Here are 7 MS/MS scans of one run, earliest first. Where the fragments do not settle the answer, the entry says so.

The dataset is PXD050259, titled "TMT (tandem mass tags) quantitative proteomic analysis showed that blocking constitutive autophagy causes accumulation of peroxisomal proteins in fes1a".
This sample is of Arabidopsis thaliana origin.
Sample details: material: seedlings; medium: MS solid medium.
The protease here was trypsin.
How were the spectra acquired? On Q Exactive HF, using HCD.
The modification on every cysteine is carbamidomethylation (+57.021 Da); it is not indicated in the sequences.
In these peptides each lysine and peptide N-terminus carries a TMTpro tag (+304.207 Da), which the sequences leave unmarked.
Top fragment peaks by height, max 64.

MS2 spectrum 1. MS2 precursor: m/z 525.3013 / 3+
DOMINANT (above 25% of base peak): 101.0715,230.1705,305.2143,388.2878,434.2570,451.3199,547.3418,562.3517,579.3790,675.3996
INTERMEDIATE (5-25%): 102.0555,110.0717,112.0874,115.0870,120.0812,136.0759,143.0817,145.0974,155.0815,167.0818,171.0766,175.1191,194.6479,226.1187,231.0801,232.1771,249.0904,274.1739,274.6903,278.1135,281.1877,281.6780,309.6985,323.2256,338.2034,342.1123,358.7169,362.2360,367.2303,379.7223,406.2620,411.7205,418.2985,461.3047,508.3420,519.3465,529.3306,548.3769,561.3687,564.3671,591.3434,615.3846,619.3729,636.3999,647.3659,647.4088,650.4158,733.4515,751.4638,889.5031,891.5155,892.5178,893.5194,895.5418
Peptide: ELQM(+15.99)TAQK with an M+1 precursor, secure
Intensity explained: 60% | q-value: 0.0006
Interpreted peaks: {"451.3199": "y1", "579.3790": "y2", "650.4158": "y3", "751.4638": "y4", "434.2570": "b1", "547.3418": "b2", "675.3996": "b3", "561.3687": "y2-H2O", "562.3517": "y2-NH3", "281.6780": "y2-NH3++", "733.4515": "y4-H2O", "367.2303": "y4-H2O++", "529.3306": "b2-H2O", "406.2620": "a1", "519.3465": "a2", "647.4088": "a3", "231.0801": "internal-M(+15.99)T-H2O", "249.0904": "internal-M(+15.99)T", "101.0715": "imm Q", "102.0555": "imm E", "305.2143": "tag ion"}

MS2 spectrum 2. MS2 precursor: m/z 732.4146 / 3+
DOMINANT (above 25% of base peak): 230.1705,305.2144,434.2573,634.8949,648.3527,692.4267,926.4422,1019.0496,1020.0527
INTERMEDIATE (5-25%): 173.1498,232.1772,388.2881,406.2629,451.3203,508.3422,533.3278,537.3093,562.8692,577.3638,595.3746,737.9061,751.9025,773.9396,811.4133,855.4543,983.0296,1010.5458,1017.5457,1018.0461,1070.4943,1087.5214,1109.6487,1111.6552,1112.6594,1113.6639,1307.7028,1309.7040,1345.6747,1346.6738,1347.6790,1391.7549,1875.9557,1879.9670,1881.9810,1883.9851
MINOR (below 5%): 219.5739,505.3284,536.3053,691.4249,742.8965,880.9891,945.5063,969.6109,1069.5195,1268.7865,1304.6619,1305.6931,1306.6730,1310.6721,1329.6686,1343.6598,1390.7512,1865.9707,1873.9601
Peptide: EVDYDGSKPSGK with an M+1 precursor, secure
Intensity explained: 48% | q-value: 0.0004
Interpreted peaks: {"451.3203": "y1", "508.3422": "y2", "595.3746": "y3", "692.4267": "y4", "562.8692": "y5++", "1268.7865": "y7", "634.8949": "y7++", "773.9396": "y9++", "880.9891": "y11++", "434.2573": "b1", "533.3278": "b2", "648.3527": "b3", "811.4133": "b4", "926.4422": "b5", "1070.4943": "b7", "751.9025": "b8++", "577.3638": "y3-H2O", "742.8965": "b8-H2O++", "406.2629": "a1", "505.3284": "a2", "305.2144": "tag ion"}

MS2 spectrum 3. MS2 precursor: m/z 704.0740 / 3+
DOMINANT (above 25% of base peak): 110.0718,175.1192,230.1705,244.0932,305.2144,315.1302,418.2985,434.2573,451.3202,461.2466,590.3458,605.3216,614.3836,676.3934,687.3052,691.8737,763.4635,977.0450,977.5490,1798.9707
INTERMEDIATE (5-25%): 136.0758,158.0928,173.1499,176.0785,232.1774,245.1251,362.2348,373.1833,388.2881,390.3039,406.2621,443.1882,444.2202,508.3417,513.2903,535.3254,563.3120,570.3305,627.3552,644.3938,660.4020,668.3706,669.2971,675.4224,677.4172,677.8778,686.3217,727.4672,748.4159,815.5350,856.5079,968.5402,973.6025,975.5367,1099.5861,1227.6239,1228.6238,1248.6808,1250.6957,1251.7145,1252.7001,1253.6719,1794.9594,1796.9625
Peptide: GKSEENEIYK with an M+1 precursor, secure
Intensity explained: 22% | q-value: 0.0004
Interpreted peaks: {"451.3202": "y1", "614.3836": "y2", "727.4672": "y3", "856.5079": "y4", "1099.5861": "y6", "362.2348": "b1", "570.3305": "b5++", "627.3552": "b6++", "691.8737": "b7++", "748.4159": "b8++", "136.0758": "imm Y", "305.2144": "tag ion"}

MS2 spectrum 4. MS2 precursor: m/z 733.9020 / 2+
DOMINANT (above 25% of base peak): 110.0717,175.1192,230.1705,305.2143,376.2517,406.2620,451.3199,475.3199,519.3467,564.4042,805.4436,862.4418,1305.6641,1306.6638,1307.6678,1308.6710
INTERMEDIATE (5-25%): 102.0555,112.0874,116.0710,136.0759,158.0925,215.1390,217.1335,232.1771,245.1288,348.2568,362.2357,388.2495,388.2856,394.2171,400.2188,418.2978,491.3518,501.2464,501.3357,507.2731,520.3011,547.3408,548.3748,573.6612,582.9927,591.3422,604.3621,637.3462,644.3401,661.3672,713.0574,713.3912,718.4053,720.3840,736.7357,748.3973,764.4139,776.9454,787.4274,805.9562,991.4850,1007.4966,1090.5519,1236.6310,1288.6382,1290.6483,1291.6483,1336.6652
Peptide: AVENSPFLER with an M+1 precursor, secure
Intensity explained: 29% | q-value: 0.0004
Interpreted peaks: {"175.1192": "y1", "661.3672": "y5", "748.3973": "y6", "862.4418": "y7", "991.4850": "y8", "1090.5519": "y9", "376.2517": "b1", "475.3199": "b2", "604.3621": "b3", "718.4053": "b4", "805.4436": "b5", "158.0925": "y1-NH3", "400.2188": "y3-NH3", "644.3401": "y5-NH3", "787.4274": "b5-H2O", "348.2568": "a1", "102.0555": "imm E", "112.0874": "imm R-NH3", "305.2143": "tag ion"}

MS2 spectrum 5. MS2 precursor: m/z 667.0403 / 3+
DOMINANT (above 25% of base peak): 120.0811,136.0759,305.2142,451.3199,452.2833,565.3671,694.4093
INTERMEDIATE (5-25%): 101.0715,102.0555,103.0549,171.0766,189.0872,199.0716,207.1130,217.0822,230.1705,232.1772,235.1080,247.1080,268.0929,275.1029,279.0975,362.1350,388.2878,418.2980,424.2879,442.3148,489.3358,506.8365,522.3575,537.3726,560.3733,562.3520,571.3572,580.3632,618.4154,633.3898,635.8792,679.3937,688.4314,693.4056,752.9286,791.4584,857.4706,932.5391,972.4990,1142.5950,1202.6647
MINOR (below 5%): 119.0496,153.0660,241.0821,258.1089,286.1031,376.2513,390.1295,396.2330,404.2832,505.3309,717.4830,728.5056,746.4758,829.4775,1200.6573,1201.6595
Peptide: LTNIEGFEPNQ(+0.98)K, probable; alternatively LTNIEGFEPN(+0.98)QK, outside chance
Intensity explained: 35% | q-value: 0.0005
Interpreted peaks, assuming the first: {"451.3199": "y1", "580.3632": "y2", "694.4093": "y3", "791.4584": "y4", "396.2330": "y4++", "418.2980": "b1", "633.3898": "b3", "746.4758": "b4", "932.5391": "b6", "562.3520": "y2-H2O", "102.0555": "imm E", "120.0811": "imm F", "305.2142": "tag ion"}

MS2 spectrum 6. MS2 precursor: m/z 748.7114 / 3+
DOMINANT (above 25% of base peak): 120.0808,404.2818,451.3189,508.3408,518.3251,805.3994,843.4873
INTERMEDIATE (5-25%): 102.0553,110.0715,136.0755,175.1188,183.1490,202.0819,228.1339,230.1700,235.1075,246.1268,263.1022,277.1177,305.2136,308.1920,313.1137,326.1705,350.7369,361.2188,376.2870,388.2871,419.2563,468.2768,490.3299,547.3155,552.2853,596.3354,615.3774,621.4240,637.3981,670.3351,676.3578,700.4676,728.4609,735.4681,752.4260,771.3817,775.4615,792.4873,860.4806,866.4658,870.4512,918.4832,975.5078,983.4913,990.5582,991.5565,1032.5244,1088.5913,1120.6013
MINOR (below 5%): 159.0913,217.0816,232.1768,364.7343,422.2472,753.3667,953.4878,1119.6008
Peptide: DSYTVM(+15.99)HLDLASLDSVR with an M+2 precursor, favoured
Interpreted peaks: {"175.1188": "y1", "361.2188": "y3", "676.3578": "y6", "860.4806": "y8", "975.5078": "y9", "1088.5913": "y10", "670.3351": "b3", "771.3817": "b4", "870.4512": "b5", "753.3667": "b4-H2O", "953.4878": "b6-CH4SO", "110.0715": "imm H", "136.0755": "imm Y", "305.2136": "tag ion"}

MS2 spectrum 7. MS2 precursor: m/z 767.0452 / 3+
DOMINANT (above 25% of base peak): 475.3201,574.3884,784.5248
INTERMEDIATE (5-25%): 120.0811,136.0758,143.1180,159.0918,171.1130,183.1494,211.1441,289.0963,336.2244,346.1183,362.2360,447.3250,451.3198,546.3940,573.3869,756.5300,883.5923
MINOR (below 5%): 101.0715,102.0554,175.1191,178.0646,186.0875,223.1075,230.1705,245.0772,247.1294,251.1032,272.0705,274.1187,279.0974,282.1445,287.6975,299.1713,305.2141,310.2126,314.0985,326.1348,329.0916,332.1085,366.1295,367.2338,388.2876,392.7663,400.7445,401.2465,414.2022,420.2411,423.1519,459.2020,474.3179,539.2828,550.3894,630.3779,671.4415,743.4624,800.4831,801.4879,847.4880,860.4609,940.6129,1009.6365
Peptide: GLVPLVGSYDESWCQGLD, probable
Intensity explained: 81% | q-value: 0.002
Interpreted peaks: {"247.1294": "y2", "362.2360": "b1", "475.3201": "b2", "574.3884": "b3", "671.4415": "b4", "784.5248": "b5", "883.5923": "b6", "940.6129": "b7", "414.2022": "y4-H2O", "1009.6365": "b8-H2O", "447.3250": "a2", "546.3940": "a3", "756.5300": "a5", "143.1180": "internal-GL-CO", "171.1130": "internal-GL", "183.1494": "internal-PL-CO", "186.0875": "internal-QG", "211.1441": "internal-PL", "223.1075": "internal-SY-CO", "245.0772": "internal-DE", "251.1032": "internal-SY", "274.1187": "internal-SW", "279.0974": "internal-YD", "289.0963": "internal-CQ", "299.1713": "internal-QGL", "310.2126": "internal-LVP", "314.0985": "internal-DES-H2O", "332.1085": "internal-DES", "346.1183": "internal-CQG", "366.1295": "internal-SYD", "367.2338": "internal-PLVG", "423.1519": "internal-GSYD", "459.2020": "internal-CQGL", "101.0715": "imm Q", "102.0554": "imm E", "136.0758": "imm Y", "159.0918": "imm W", "305.2141": "tag ion"}